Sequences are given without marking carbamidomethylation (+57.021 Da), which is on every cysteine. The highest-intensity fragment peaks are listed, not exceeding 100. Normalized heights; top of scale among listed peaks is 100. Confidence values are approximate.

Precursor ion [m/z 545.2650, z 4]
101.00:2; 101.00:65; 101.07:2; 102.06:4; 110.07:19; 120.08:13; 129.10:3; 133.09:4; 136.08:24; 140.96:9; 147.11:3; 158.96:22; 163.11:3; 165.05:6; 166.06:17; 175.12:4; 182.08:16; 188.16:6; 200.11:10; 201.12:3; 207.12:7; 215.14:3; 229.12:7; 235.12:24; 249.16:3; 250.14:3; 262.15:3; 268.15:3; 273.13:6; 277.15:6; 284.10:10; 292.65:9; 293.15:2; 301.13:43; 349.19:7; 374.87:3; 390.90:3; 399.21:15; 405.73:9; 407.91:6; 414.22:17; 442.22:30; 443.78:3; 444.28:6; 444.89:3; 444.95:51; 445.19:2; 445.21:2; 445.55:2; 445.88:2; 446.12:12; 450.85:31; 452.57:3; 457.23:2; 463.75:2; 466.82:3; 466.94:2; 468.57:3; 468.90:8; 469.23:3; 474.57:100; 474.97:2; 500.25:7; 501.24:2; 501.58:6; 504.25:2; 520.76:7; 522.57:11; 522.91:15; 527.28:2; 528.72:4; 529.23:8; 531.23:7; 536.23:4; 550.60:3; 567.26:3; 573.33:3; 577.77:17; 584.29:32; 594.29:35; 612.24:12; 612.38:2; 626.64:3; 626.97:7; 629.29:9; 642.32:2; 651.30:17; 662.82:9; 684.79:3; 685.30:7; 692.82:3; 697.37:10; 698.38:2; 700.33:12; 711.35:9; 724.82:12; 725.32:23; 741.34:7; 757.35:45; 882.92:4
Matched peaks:
| m/z | ion |
|---|---|
| 175.12 | y1 |
| 262.15 | y2 |
| 399.21 | y3 |
| 200.11 | y3²⁺ |
| 584.29 | y5 |
| 292.65 | y5²⁺ |
| 697.37 | y6 |
| 349.19 | y6²⁺ |
| 405.73 | y7²⁺ |
| 520.76 | y9²⁺ |
| 594.29 | y10²⁺ |
| 662.82 | y11²⁺ |
| 442.22 | y11³⁺ |
| 711.35 | y12²⁺ |
| 474.57 | y12³⁺ |
| 550.60 | y14³⁺ |
| 882.92 | y15²⁺ |
| 626.64 | y16³⁺ |
| 301.13 | b2 |
| 414.22 | b3 |
| 757.35 | b6 |
| 741.34 | b12²⁺ |
| 567.26 | y5-NH3 |
| 273.13 | a2 |
| 201.12 | internal-ID-CO |
| 207.12 | internal-PH-CO |
| 229.12 | internal-ID |
| 235.12 | internal-PH |
| 612.24 | internal-PHFN(+0.98)D |
| 101.07 | Imm-Q |
| 110.07 | Imm-H |
| 120.08 | Imm-F |
| 136.08 | Imm-Y |
| 626.97 | y16³⁺ M+1 |
Peptide call: YHIDLDPHFN(+0.98)DILGQHSR
P(correct): 0.99
Modifications: deamidation on N10; Molecular formula: C97H140N28O30; Mass error: +0.9 ppm; Bonds covered: 13 of 17; From protein: Casein kinase II subunit alpha' (CSNK2A2, P19784); Protein positions: 262-279; Organism: Homo sapiens; Observed mass: 2177.031 Da; Residues whose order the peaks leave open: Y1-H2, L5-D6, N10-D11, G14-Q15

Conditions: Sample organism: Homo sapiens. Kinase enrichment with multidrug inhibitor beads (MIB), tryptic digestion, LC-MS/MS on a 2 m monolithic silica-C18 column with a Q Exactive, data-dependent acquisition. Cleavage enzyme: trypsin. Fragmentation method: HCD.